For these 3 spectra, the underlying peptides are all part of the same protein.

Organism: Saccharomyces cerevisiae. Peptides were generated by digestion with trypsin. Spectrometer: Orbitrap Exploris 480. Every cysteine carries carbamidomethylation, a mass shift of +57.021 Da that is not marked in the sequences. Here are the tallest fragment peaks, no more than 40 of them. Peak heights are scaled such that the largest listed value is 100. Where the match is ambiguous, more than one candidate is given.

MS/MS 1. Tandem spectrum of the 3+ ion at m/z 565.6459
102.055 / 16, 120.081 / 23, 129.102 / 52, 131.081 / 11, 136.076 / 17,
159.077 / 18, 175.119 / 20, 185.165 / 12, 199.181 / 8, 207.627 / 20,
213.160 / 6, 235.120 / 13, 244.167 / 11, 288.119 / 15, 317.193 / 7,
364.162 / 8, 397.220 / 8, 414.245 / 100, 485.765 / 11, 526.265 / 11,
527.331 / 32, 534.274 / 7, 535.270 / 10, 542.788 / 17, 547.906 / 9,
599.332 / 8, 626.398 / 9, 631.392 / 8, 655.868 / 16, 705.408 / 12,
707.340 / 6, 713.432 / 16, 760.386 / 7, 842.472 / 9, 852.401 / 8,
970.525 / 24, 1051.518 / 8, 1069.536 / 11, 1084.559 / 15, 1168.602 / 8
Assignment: FKPHELTESVLPAAR [98%]
Fragment annotation:
- Imm-E, 102.055
- Imm-F, 120.081
- y1, 175.119
- internal VL-CO, 185.165
- y4++, 207.627
- internal VL, 213.160
- internal PH, 235.120
- y3, 317.193
- internal PHE, 364.162
- y4-NH3, 397.220
- y4, 414.245
- b9-H2O++, 526.265
- y5, 527.331
- b9++, 535.270
- y6, 626.398
- internal PHELTE, 707.340
- y7, 713.432
- y8, 842.472
- b9-H2O, 1051.518
- b9, 1069.536
- b10, 1168.602

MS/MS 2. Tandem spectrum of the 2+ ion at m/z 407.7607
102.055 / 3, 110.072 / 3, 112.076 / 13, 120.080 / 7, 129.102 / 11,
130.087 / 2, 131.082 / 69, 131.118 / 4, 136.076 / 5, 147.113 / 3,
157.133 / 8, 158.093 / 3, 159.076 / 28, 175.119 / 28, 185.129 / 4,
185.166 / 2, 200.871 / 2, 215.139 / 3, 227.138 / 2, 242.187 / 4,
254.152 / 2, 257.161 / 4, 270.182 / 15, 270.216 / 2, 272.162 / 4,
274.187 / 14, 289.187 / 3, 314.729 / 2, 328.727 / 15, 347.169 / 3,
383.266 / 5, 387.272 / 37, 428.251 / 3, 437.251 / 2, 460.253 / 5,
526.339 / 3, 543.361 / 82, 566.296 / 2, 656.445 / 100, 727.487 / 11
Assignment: SALK[Formyl]LVR [90%]
Fragment annotation:
- a2, 131.082
- internal AL-CO, 157.133
- y1-NH3, 158.093
- b2, 159.076
- y1, 175.119
- internal AL, 185.129
- internal LK[Formyl]-CO, 242.187
- b3-H2O, 254.152
- y2-NH3, 257.161
- internal LK[Formyl], 270.182
- b3, 272.162
- y2, 274.187
- y5++, 328.727
- internal LK[Formyl]L, 383.266
- y3, 387.272
- b4, 428.251
- y4-NH3, 526.339
- y4, 543.361
- y5, 656.445
- y6, 727.487

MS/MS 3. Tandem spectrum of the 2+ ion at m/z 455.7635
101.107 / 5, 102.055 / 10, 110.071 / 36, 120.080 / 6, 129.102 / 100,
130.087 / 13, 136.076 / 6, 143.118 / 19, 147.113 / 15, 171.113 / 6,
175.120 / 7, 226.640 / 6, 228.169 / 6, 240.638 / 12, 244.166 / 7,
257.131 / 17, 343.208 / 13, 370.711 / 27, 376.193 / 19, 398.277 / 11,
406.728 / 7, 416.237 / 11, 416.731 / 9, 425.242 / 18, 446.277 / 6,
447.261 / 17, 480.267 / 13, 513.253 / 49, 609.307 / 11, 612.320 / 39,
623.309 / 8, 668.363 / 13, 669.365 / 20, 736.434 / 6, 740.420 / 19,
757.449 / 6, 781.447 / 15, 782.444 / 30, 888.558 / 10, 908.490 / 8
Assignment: AVKVHGGSR [99%]
Fragment annotation:
- Imm-K, 101.107
- Imm-H, 110.071
- a2, 143.118
- b2, 171.113
- y1, 175.120
- y5++, 257.131
- y7++, 370.711
- y4, 376.193
- b4, 398.277
- y5, 513.253
- y6, 612.320
- y7, 740.420

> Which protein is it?
Cytochrome b-c1 complex subunit 2, mitochondrial (QCR2, P07257).

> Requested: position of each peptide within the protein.
AVKVHGGSR (32-40), SALKLVR (63-69), FKPHELTESVLPAAR (114-128).

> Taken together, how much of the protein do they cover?
The protein has 368 residues and they cover 31 of them (8%).